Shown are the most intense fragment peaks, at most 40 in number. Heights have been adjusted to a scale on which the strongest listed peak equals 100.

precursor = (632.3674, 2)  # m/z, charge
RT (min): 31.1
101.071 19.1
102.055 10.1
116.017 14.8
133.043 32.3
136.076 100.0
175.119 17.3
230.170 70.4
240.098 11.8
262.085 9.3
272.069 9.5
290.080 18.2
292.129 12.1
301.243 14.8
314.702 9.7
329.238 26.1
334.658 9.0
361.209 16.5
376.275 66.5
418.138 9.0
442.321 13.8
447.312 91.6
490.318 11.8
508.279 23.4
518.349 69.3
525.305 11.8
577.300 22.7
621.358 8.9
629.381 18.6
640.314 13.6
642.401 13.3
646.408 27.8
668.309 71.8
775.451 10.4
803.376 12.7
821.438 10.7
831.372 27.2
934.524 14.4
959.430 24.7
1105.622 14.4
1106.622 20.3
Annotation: 175.119 -> y1; 102.055 -> Imm-E; 136.076 -> Imm-Y; 230.170 -> intact tag
Potential peptides: {"[TMT6plex]-NLEYVVAAR": 0.60, "[TMT6plex]-VLEIGGGFSR": 0.05}
Different peptides fit this precursor.
Looks chimeric with: [TMT6plex]-MFC[Carbamidomethyl]YQC[Carbamidomethyl]EQAAK[TMT6plex] [z=3] - 376.275 -> y1; 447.312 -> y2; 508.279 -> b2; 518.349 -> y3; 646.408 -> y4; 668.309 -> b3; 775.451 -> y5; 831.372 -> b4; 959.430 -> b5

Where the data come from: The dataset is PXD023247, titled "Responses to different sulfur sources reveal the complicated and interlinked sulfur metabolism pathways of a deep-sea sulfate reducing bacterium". Taxonomy: Oceanidesulfovibrio marinus. The sample: run type: fraction series; strain: CS1; material: cells. Digestion: trypsin. Mass spectrometer: Q Exactive Plus. Fragmentation method: HCD.